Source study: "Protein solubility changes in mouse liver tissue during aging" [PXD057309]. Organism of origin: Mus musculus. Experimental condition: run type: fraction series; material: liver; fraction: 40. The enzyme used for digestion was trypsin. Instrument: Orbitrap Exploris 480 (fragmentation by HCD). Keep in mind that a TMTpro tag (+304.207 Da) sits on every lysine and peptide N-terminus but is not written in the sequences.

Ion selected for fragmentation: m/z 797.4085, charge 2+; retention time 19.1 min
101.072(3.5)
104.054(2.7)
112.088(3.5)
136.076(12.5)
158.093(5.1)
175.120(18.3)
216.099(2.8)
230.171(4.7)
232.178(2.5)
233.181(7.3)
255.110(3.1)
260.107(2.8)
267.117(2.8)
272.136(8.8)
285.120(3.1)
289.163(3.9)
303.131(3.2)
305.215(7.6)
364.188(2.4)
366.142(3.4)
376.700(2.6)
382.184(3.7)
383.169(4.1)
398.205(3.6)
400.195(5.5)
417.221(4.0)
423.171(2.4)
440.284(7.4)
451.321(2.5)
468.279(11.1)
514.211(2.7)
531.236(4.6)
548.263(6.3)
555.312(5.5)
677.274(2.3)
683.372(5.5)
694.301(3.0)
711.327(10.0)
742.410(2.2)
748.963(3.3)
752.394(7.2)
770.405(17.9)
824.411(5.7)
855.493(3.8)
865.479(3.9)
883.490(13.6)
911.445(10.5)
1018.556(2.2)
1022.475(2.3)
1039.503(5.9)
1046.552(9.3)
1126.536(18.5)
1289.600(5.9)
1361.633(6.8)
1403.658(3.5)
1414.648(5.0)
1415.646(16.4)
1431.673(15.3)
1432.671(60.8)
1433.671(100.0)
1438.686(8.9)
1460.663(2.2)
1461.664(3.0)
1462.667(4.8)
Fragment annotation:
* 175.120 = y1
* 289.163 = y2
* 417.221 = y3
* 548.263 = y4
* 711.327 = y5
* 824.411 = y6
* 911.445 = y7
* 1039.503 = y8
* 1126.536 = y9
* 468.279 = b1
* 555.312 = b2
* 683.372 = b3
* 770.405 = b4
* 883.490 = b5
* 1046.552 = b6
* 158.093 = y1-NH3
* 272.136 = y2-NH3
* 400.195 = y3-NH3
* 531.236 = y4-NH3
* 694.301 = y5-NH3
* 1022.475 = y8-NH3
* 752.394 = b4-H2O
* 865.479 = b5-H2O
* 440.284 = a1
* 742.410 = a4
* 855.493 = a5
* 1018.556 = a6
* 285.120 = int(SQS-H2O)
* 303.131 = int(SQS)
* 364.188 = int(SIY)
* 423.171 = int(YMQ)
* 101.072 = immonium Q
* 104.054 = immonium M
* 112.088 = immonium R-NH3
* 136.076 = immonium Y
* 305.215 = whole tag
Best hit: YSQSIYMQNR - 99%
Elemental formula: C63[13C]7H109N17[15N]2O21S | Precursor mass error: +5.2 ppm | Share of listed intensity explained: 46% | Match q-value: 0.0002 | Precursor neutral mass: 1592.802 Da